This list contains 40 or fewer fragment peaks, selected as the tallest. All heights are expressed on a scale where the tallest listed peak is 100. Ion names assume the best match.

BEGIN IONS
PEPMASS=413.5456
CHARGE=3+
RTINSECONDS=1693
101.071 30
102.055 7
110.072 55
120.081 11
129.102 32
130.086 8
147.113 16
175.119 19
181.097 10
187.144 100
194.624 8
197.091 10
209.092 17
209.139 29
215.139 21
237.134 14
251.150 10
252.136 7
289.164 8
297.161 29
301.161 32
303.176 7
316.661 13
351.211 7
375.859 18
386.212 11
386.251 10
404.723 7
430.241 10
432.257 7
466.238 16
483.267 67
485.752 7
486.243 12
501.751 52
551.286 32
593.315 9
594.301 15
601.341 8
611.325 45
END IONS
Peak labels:
175.119: y1
194.624: y3^2+
252.136: y4^2+
316.661: y5^2+
466.238: y8^2+
501.751: y9^2+
551.286: y10^2+
237.134: b2
486.243: y4-17
209.139: a2
102.055: imm E
110.072: imm H
Top candidate: HVAALDEDRGR - 0.99
PTMs: none
Explained intensity: 32%
Bond coverage: 7 of 10
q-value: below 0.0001
Residues the ladder does not order: A4-D6, R9-G10

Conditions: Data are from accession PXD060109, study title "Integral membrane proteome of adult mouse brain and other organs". Taxon: Mus musculus. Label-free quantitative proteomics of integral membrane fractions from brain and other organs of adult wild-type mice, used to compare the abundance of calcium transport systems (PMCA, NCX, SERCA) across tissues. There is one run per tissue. Sample details: genotype: wild type; material: spleen; extract: integral membrane fraction (carbonate-extracted); time: adult. Proteolysis: trypsin.